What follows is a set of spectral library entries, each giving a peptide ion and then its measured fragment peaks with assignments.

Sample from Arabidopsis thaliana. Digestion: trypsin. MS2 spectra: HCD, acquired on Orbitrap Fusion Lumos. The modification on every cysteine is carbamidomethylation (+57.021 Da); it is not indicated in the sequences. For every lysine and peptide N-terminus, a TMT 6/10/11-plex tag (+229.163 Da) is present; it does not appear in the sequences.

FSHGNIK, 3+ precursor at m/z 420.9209
mz 110.071 intens 89 = imm. H
mz 110.078 intens 3
mz 111.055 intens 8
mz 111.190 intens 2
mz 115.449 intens 2
mz 116.802 intens 2
mz 120.081 intens 8 = imm. F
mz 123.921 intens 2
mz 133.015 intens 2
mz 150.415 intens 2
mz 153.803 intens 2
mz 172.072 intens 5 = int(GN)
mz 176.160 intens 3
mz 178.308 intens 51
mz 178.317 intens 13
mz 183.113 intens 5
mz 188.159 intens 3
mz 195.087 intens 4 = int(HG)
mz 199.614 intens 3
mz 201.598 intens 3
mz 210.087 intens 5
mz 225.098 intens 3 = int(SH)
mz 230.170 intens 57 = cleaved tag
mz 230.192 intens 3
mz 237.117 intens 4
mz 237.134 intens 5
mz 238.082 intens 9
mz 243.034 intens 3
mz 246.161 intens 3
mz 248.181 intens 13
mz 249.134 intens 6
mz 261.514 intens 3
mz 265.130 intens 4
mz 265.628 intens 11
mz 277.130 intens 3
mz 278.166 intens 11
mz 282.508 intens 3
mz 285.178 intens 4
mz 286.669 intens 4
mz 287.171 intens 98
mz 292.164 intens 8 = b(3)-H2O++
mz 301.169 intens 51 = b(3)++
mz 307.146 intens 17
mz 315.683 intens 7
mz 316.151 intens 4
mz 329.679 intens 32 = b(4)++
mz 342.682 intens 7
mz 343.255 intens 4
mz 349.245 intens 7 = a(1)
mz 364.190 intens 15
mz 372.244 intens 4
mz 372.703 intens 16
mz 375.276 intens 4
mz 376.276 intens 100 = y(1)
mz 377.239 intens 26 = b(1)
mz 386.260 intens 6
mz 386.701 intens 33 = b(5)++
mz 387.196 intens 18
mz 394.267 intens 4
mz 395.249 intens 4
mz 402.188 intens 11
mz 403.540 intens 3
mz 409.991 intens 3
mz 429.742 intens 3
mz 433.297 intens 48
mz 436.276 intens 17 = a(2)
mz 444.304 intens 9
mz 446.260 intens 11 = b(2)-H2O
mz 450.222 intens 4
mz 450.716 intens 3
mz 463.286 intens 5
mz 464.271 intens 70 = b(2)
mz 471.352 intens 3 = y(2)-H2O
mz 473.223 intens 7
mz 489.360 intens 37 = y(2)
mz 499.346 intens 9
mz 530.248 intens 6
mz 532.366 intens 24
mz 574.338 intens 4
mz 586.378 intens 4 = y(3)-NH3
mz 601.328 intens 8 = b(3)
mz 603.402 intens 18 = y(3)
mz 603.449 intens 4
mz 613.284 intens 15
mz 643.396 intens 6 = y(4)-NH3
mz 659.423 intens 4
mz 660.424 intens 34 = y(4)
mz 683.417 intens 5
mz 685.432 intens 4
mz 773.380 intens 5
mz 1221.169 intens 3
Match confidence: confident, 99%

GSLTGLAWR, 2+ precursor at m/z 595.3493
mz 110.071 intens 13
mz 114.728 intens 3
mz 116.071 intens 4
mz 120.081 intens 28
mz 136.076 intens 22
mz 157.109 intens 3 = y(1)-H2O
mz 158.093 intens 15 = y(1)-NH3
mz 159.092 intens 46 = imm. W
mz 175.119 intens 78 = y(1)
mz 176.159 intens 5
mz 178.309 intens 25
mz 186.153 intens 3
mz 187.086 intens 4
mz 188.160 intens 5
mz 200.109 intens 4
mz 225.098 intens 5
mz 229.108 intens 6
mz 230.129 intens 4
mz 230.170 intens 55 = cleaved tag
mz 248.182 intens 3
mz 258.124 intens 11
mz 262.151 intens 7
mz 270.109 intens 26
mz 283.145 intens 4
mz 284.140 intens 3
mz 285.677 intens 6
mz 287.192 intens 11 = b(1)
mz 299.150 intens 4
mz 314.187 intens 8
mz 327.146 intens 9
mz 331.219 intens 8
mz 338.183 intens 5
mz 341.147 intens 3
mz 343.198 intens 4 = int(TGLA)
mz 344.173 intens 34 = y(2)-NH3
mz 346.229 intens 3 = a(2)
mz 359.213 intens 32
mz 361.200 intens 6 = y(2)
mz 374.225 intens 13 = b(2)
mz 376.277 intens 33
mz 379.735 intens 6
mz 382.184 intens 6
mz 399.211 intens 24
mz 402.256 intens 6
mz 415.210 intens 10 = y(3)-NH3
mz 415.251 intens 3
mz 430.251 intens 39
mz 432.238 intens 5 = y(3)
mz 459.314 intens 8 = a(3)
mz 472.298 intens 17
mz 475.345 intens 17
mz 487.309 intens 11 = b(3)
mz 508.292 intens 4
mz 512.295 intens 23
mz 529.354 intens 4
mz 565.320 intens 14
mz 573.338 intens 22
mz 580.344 intens 6
mz 586.344 intens 14 = precursor-H2O++
mz 588.357 intens 15 = b(4)
mz 588.430 intens 16
mz 593.315 intens 74
mz 601.352 intens 4
mz 602.343 intens 10 = y(5)
mz 603.339 intens 26
mz 644.382 intens 4
mz 645.378 intens 60 = b(5)
mz 675.359 intens 40
mz 703.390 intens 12 = y(6)
mz 716.424 intens 28
mz 719.470 intens 16
mz 730.468 intens 26 = a(6)
mz 741.510 intens 3
mz 747.391 intens 6
mz 758.463 intens 69 = b(6)
mz 801.506 intens 12 = a(7)
mz 815.492 intens 17
mz 816.474 intens 8 = y(7)
mz 822.428 intens 37
mz 828.504 intens 6
mz 829.500 intens 98 = b(7)
mz 832.555 intens 29
mz 862.417 intens 71
mz 903.508 intens 9 = y(8)
mz 921.496 intens 6
mz 960.528 intens 29
mz 961.496 intens 13
mz 961.599 intens 7
mz 962.485 intens 5
mz 987.596 intens 5
mz 988.535 intens 4
mz 1014.544 intens 5
mz 1015.569 intens 13
mz 1017.549 intens 7
mz 1031.565 intens 47
mz 1032.566 intens 100
mz 1036.555 intens 8
mz 1036.644 intens 14
mz 1093.548 intens 6
mz 1108.550 intens 4
Match confidence: confident, 99%